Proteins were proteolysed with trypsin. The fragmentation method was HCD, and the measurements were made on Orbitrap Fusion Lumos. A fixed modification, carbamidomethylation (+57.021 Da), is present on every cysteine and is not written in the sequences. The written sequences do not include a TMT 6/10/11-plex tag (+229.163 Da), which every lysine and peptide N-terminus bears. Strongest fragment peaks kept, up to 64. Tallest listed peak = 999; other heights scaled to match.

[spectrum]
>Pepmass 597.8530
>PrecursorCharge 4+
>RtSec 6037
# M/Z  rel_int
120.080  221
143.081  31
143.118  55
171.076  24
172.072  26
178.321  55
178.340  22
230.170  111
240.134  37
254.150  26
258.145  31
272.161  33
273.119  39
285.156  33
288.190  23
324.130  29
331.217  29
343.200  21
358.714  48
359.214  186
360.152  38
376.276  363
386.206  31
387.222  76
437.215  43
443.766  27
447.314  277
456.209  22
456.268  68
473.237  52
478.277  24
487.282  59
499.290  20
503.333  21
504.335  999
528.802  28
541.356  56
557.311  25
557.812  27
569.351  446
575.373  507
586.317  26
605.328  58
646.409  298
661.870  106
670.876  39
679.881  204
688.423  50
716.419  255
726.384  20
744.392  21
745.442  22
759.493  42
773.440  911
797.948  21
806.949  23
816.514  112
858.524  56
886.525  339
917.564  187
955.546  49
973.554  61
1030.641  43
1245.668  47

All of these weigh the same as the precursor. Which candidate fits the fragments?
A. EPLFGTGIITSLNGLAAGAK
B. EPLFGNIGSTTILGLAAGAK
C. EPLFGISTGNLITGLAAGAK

It is C, EPLFGISTGNLITGLAAGAK.

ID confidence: 99%
Ion assignments: y1 376.28; y2 447.31; y3 504.34; y4 575.37; y4++ 288.19; y5 646.41; y6 759.49; y7 816.51; y8 917.56; y9 1030.64; b1 359.21; b2 456.27; b3 569.35; b4 716.42; b5 773.44; b6 886.53; b7 973.55; b10 1245.67; b7-H2O 955.55; a1 331.22; a3 541.36; a4 688.42; a5 745.44; a6 858.52; int. AA 143.08; int. GN 172.07; int. GIS-H2O 240.13; int. ITG-H2O 254.15; int. GIS 258.15; int. ITG 272.16; int. TGN 273.12; int. GNL 285.16; int. TGLA 343.20; int. STGN 360.15; int. TGNL 386.21; imm. F 120.08; tag ion 230.17